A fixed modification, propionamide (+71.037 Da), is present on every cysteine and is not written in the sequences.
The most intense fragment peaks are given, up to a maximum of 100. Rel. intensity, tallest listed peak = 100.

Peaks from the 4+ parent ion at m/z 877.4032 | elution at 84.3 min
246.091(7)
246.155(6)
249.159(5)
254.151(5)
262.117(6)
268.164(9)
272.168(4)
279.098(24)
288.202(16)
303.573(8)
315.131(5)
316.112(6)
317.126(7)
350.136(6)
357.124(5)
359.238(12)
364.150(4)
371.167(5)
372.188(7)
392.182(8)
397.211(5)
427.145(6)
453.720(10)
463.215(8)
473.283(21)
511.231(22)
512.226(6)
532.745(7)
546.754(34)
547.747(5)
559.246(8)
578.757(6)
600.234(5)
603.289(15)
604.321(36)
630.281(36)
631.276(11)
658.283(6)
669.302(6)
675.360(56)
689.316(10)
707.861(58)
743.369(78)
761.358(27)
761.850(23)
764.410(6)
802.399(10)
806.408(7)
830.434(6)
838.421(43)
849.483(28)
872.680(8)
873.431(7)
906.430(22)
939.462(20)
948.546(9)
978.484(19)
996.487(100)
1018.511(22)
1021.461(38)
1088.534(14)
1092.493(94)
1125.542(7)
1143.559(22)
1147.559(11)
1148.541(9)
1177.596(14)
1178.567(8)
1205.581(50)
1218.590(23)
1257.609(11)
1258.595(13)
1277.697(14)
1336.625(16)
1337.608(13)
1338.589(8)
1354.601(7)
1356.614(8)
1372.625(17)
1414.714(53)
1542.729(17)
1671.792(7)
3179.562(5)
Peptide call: REDSAALYDAIMNAGQEEGIDNFGTYAMNALR, probability 99%
Chemical formula: C148H228N42O53S2
Error: -1.2 ppm
Backbone bonds with an ion: 22 of 31
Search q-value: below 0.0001
From protein: Dimethylglycine dehydrogenase (DMGDH, F1MDJ6)
Residues: 688-719
Protein's organism: Bos taurus
Order taken from the database: R1-A5, N13-A14, G15-E17, G19-I20, L31-R32
Fragment annotation:
  996.487 y9
  1092.493 b10
  743.369 b7
  675.360 y6
  1205.581 b11
  838.421 y7
  1021.461 b9
  630.281 b6
  604.321 y5
  546.754 b10^2
  761.358 b14^2
  279.098 int(YD)
  906.430 b8
  1143.559 y10
  511.231 b9^2
  473.283 y4
  939.462 y8
  978.484 y9-H2O
  1542.729 y14
  1372.625 y12
  1336.625 b12
  288.202 y2
  603.289 b11^2
  359.238 y3
  1257.609 y11
  453.720 b8^2
  559.246 b5
  463.215 int(ALYD)
  317.126 int(MNA)
  1125.542 y10-H2O
  372.188 b7^2
  1671.792 y15
  246.091 int(MN)
  1354.601 y12-H2O
  316.112 int(EEG)
  350.136 int(YDA)
  262.117 int(NF)
  371.167 int(NAGQ)
  315.131 int(GQE)
Apparently also in the isolation window: IYDDDFFQNLDGVTNALDNVDAR [z=3] - y2 246.155, b3 392.182, y6 689.316, y7 802.399, y10 1088.534

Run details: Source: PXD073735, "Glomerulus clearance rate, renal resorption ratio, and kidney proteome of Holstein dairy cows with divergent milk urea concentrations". Species sampled: Bos taurus. Sample details: strain: German Holstein; material: kidney cortex and medulla; medium: total mixed ration, 15% crude protein. Digestion protease: trypsin. The peptides were measured on Q Exactive HF.